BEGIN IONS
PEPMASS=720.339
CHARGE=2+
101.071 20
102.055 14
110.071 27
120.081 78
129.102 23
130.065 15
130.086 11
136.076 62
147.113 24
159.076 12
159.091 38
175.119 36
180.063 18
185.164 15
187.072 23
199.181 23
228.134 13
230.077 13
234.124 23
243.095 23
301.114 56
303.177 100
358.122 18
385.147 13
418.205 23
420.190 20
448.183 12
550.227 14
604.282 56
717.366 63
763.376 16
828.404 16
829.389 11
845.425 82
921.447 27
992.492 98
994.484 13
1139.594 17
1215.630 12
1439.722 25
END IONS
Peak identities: y1 +R 175.119, y3 +GA 303.177, y4 +D 418.205, y5 +W 604.282, y6 +L 717.366, y7 +Q 845.425, y8 +F 992.492, b2 +AD 187.072, b3 +N 301.114, b4 +F 448.183, y7-NH3 828.404, a2 159.076, a4 420.190, int. DN 230.077, immonium Q 101.071, immonium F 120.081, immonium W 159.091
Candidates:
1. ADNFFQLWDGAR (confidence 99%)
PTMs: none | Molecular formula: C66H90N18O19 | Cleavages seen: 9 of 11 | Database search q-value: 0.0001 | Taxon: Danio rerio | Precursor neutral mass: 1438.663 Da

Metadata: The biological material was derived from Danio rerio. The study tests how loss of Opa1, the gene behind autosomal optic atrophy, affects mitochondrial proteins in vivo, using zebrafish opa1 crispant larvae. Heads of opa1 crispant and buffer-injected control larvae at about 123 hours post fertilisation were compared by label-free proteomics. Conditions of this sample: material: larval heads. The peptides result from digestion with trypsin. Which instrument? Q Exactive. Charge deconvolution was applied to those fragments whose charge was readable.